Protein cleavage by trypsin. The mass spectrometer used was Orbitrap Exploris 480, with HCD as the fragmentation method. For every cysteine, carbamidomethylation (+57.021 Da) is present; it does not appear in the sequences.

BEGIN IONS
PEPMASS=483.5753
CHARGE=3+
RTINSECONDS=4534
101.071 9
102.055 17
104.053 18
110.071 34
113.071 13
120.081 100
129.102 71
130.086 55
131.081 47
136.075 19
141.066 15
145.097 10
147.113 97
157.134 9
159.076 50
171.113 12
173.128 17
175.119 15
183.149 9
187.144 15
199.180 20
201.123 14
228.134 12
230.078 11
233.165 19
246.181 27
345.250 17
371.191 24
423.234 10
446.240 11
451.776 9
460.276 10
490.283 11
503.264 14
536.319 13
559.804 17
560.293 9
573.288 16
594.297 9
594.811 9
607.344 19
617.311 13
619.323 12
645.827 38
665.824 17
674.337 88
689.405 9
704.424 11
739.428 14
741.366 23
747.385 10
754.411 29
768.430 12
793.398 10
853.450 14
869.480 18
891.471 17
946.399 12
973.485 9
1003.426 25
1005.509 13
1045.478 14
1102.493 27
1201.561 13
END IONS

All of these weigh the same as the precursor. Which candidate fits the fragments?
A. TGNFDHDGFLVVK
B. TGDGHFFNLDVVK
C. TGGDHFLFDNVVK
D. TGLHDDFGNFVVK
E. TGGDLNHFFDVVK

E
Matched b and y fragment ions: 7 for A, 9 for B, 9 for C, 7 for D and 16 for E.

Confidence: secure
Peak assignments:
H immonium 110.071
F immonium 120.081
y1-H2O 129.102
y1-NH3 130.086
a2 131.081
b2-H2O 141.066
y1 147.113
b2 159.076
y3++ 173.128
int(LN) 228.134
int(GGD) 230.078
y2 246.181
y3 345.250
y7++ 446.240
y4 460.276
y8++ 503.264
y9++ 559.804
y5 607.344
y10++ 617.311
y11++ 645.827
y12-NH3++ 665.824
y12++ 674.337
y6 754.411
y7 891.471
y8 1005.509